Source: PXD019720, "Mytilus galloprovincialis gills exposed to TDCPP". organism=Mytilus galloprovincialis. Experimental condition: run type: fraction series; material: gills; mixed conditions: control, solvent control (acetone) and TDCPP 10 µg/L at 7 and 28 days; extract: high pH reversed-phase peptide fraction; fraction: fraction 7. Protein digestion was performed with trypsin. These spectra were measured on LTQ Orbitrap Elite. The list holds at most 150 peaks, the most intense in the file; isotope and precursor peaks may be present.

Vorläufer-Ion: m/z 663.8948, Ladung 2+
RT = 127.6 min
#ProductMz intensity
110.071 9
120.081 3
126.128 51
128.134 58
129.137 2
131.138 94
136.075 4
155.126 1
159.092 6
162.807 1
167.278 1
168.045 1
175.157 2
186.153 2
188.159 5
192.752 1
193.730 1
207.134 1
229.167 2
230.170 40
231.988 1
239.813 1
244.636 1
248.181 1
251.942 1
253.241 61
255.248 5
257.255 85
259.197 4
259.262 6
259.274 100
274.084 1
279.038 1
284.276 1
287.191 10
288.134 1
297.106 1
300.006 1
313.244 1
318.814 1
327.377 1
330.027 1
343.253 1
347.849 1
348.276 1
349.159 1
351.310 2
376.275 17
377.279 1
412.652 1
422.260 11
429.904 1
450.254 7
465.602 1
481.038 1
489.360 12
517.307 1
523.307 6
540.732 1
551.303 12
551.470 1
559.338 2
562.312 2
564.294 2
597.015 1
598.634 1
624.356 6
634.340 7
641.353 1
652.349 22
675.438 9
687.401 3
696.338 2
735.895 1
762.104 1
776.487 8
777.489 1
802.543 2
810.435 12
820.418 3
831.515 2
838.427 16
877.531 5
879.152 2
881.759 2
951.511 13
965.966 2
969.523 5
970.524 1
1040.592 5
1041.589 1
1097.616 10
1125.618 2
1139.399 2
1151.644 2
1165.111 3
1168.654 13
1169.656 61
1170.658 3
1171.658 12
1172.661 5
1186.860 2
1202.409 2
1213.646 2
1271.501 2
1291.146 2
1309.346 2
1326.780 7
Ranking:
1. (tmt)-GYTTWLK(tmt), confident
Molecular formula: C58[13C]8H101N11[15N]2O15
Calculated monoisotopic mass: 1325.7749 Da
Precursor mass error: +0.1 ppm
Intensity explained: 49%
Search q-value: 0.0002
Observed mass: 1325.775 Da
Residues the ladder does not order: none
Peak annotations:
ion	m/z
reporter	131.138
reporter	128.134
reporter	126.128
whole tag	230.170
b4+	652.349
y1+	376.275
b5+	838.427
b6+	951.511
a5+	810.435
b3+	551.303
y2+	489.360
a2+	422.260
b1+	287.191
y3+	675.438
y4+	776.487
b2+	450.254
precursor+	1326.780
b4-H2O+	634.340
a4+	624.356
a3+	523.307
Imm-W	159.092
y5+	877.531
y6+	1040.592
Imm-Y	136.075
a1+	259.197
b5-H2O+	820.418
reporter	129.137
y6+ isotope	1041.589
y4+ isotope	777.489
y1+ isotope	377.279